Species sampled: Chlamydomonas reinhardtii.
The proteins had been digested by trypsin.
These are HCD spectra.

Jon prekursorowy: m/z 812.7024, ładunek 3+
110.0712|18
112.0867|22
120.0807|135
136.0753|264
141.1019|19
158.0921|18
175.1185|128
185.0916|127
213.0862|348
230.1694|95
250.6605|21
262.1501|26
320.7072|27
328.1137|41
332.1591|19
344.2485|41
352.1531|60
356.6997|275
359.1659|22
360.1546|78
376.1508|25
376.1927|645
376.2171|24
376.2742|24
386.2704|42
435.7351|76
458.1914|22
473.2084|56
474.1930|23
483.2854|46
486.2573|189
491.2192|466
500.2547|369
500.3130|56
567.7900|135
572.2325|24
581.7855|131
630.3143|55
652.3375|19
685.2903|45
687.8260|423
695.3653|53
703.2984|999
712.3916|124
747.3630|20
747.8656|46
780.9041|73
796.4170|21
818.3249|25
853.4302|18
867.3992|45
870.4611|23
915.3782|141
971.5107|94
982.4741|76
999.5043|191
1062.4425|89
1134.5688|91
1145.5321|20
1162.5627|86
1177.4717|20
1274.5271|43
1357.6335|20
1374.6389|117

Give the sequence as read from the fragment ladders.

Since the precursor at m/z 812.7024 has charge 3+, its neutral mass is 2435.085 Da.

y ions in order from the C-terminus, measured from water plus a proton (19.018):
y1 175.1185: +156.1007 = R
y2 262.1501: +87.0316 = S
y 376.1927: +114.0426 = maybe N, or G + G
y 491.2192: +115.0265 = D
y 703.2984: +212.0792 = a gap, perhaps D + P
y 818.3249: +115.0265 = D
y 915.3782: +97.0533 = P
y 1062.4425: +147.0643 = F
y 1177.4717: +115.0292 = D
y 1274.5271: +97.0554 = P
What remains between the final y ion and the whole peptide (MH+)? 1161.57 = a gap that this step does not resolve

The b ions, taken from the N-terminus, build up from a proton (1.007):
b1 386.2704: +385.2631 = R with the terminal +229.16
b2 500.3130: +114.0426 = N
b4 712.3916: +212.0786 = a gap, perhaps D + P
b6 870.4611: +158.0695 = a gap, perhaps A + S, or G + T
b7 999.5043: +129.0432 = E
b8 1162.5627: +163.0584 = Y
b10 1374.6389: +212.0762 = a gap, perhaps D + P

From these steps alone: (tmt)-RN(212.0786 Da)(158.0695 Da)EYPDFPD(212.0792 Da)D(114.0426 Da)SR.

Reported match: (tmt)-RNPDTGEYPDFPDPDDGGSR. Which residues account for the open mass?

- PD: calculated 212.080, observed 212.0786
- TG: calculated 158.069, observed 158.0695
- PD: calculated 212.080, observed 212.0792
- GG: calculated 114.043, observed 114.0426
Whole peptide: calculated 2435.083 Da, measured 2435.085.

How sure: 99%
Annotation: immonium R-NH3 = 112.0867 | immonium F = 120.0807 | immonium Y = 136.0753 | y(1)-NH3 = 158.0921 | y(1) = 175.1185 | internal PD-CO = 185.0916 | internal PD = 213.0862 | intact tag = 230.1694 | b(2) 2+ = 250.6605 | y(2) = 262.1501 | internal DPD = 328.1137 | y(7) 2+ = 352.1531 | b(4) 2+ = 356.6997 | y(4)-NH3 = 359.1659 | internal PDF = 360.1546 | internal YPD = 376.1508 | y(4) = 376.1927 | b(1) = 386.2704 | b(6) 2+ = 435.7351 | y(9) 2+ = 458.1914 | y(5)-H2O = 473.2084 | y(5)-NH3 = 474.1930 | b(2)-NH3 = 483.2854 | y(5) = 491.2192 | b(7) 2+ = 500.2547 | b(2) = 500.3130 | internal PDFPD = 572.2325 | b(8) 2+ = 581.7855 | b(9) 2+ = 630.3143 | y(7)-H2O = 685.2903 | b(10) 2+ = 687.8260 | b(4)-NH3 = 695.3653 | y(7) = 703.2984 | b(4) = 712.3916 | b(5)-NH3 = 796.4170 | y(8) = 818.3249 | b(6)-NH3 = 853.4302 | b(13) 2+ = 867.3992 | b(6) = 870.4611 | y(9) = 915.3782 | a(7) = 971.5107 | b(7)-NH3 = 982.4741 | b(7) = 999.5043 | y(10) = 1062.4425 | a(8) = 1134.5688 | b(8)-NH3 = 1145.5321 | b(8) = 1162.5627 | y(11) = 1177.4717 | y(12) = 1274.5271 | b(10) = 1374.6389